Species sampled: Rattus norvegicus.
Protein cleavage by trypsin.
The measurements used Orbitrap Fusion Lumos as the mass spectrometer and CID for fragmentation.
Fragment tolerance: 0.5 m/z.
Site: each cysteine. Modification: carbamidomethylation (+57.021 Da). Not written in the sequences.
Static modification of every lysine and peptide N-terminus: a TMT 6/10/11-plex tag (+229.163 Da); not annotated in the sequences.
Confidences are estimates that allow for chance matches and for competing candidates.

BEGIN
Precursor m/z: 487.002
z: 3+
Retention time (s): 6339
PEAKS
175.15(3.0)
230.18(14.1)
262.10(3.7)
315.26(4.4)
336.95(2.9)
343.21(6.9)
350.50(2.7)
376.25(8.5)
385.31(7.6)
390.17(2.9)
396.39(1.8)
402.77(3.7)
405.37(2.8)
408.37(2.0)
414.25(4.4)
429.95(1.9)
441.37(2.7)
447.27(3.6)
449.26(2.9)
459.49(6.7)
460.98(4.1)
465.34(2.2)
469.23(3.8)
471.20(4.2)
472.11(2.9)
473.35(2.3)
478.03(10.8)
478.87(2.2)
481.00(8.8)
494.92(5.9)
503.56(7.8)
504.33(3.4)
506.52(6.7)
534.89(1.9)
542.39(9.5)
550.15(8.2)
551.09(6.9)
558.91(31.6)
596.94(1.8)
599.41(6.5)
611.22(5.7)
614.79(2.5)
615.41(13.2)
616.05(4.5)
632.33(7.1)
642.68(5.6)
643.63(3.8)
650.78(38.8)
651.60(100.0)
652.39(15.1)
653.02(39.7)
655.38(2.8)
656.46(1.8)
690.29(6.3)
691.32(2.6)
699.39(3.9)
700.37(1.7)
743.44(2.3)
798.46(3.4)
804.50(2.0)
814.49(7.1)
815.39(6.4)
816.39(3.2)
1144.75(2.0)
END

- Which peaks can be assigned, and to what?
  315.26,a1
343.21,b1
376.25,y1
459.49,y4^2+
471.20,b2
481.00,precursor-H2O^3+
494.92,y5^2+
542.39,b3 or b6^2+
550.15,y6-H2O^2+ or y6-NH3^2+
558.91,y6^2+
655.38,b4
804.50,y3

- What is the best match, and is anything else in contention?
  {"IQAIAKK": "95%"}

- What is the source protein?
  D-beta-hydroxybutyrate dehydrogenase, mitochondrial (Bdh1, P29147), residues 253 to 259.

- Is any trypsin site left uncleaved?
  Missed cleavage count: 1; located after K6.

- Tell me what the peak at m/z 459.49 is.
  At m/z 459.49: y4^2+, corresponding to the last 4 residues (IAKK), charge 2+.